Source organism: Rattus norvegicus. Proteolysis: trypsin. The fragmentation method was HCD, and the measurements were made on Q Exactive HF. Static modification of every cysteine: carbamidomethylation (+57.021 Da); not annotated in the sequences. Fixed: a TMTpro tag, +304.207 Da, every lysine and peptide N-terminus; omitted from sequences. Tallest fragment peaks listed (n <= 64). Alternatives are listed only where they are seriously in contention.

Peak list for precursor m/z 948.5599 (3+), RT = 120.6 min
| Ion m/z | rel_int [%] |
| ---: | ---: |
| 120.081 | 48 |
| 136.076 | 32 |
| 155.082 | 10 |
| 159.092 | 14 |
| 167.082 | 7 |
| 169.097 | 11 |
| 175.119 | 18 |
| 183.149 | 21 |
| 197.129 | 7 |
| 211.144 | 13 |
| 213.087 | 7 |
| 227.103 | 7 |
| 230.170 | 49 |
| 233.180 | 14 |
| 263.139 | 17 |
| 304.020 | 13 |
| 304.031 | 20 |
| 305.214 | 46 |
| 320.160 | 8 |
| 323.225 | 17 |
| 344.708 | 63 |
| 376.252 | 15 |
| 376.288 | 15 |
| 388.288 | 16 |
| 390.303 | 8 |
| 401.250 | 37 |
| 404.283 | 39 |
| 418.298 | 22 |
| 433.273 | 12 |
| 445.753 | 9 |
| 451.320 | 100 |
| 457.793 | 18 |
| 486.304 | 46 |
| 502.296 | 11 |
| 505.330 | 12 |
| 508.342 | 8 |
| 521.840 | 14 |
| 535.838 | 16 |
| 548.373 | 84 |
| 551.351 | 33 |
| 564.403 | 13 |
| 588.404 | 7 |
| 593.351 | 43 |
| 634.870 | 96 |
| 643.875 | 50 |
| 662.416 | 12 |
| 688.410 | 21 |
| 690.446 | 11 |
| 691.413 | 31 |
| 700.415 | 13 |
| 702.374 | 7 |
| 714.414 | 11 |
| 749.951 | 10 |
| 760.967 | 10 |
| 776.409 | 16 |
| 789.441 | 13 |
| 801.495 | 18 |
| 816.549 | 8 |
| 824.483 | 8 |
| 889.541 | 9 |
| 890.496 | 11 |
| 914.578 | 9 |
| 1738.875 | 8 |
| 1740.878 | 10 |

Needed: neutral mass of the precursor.
The neutral mass is 2842.658 Da, from (m/z − 1.00728) × 3.

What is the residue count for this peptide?
22 residues.

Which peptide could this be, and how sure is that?
VFHLLGVDTLVVTNAAGGLNPK (99%)

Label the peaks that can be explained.
imm(F) (120.081); whole tag (305.214); b3(2+) (344.708); a1 (376.288); b4(2+) (401.250); b1 (404.283); y1 (451.320); b5(2+) (457.793); b6(2+) (486.304); b7(2+) (535.838); y2 (548.373); b2 (551.351); b8(2+) (593.351); b9-H2O(2+) (634.870); b9(2+) (643.875); y3 (662.416); b3 (688.410); b10-H2O(2+) (691.413); b10(2+) (700.415); y12-NH3(2+) (714.414); b11(2+) (749.951); b4 (801.495); y6 (889.541); b5 (914.578)

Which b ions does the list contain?
b1, b2, b3, b4, b5, b6, b7, b8, b9, b10 and b11.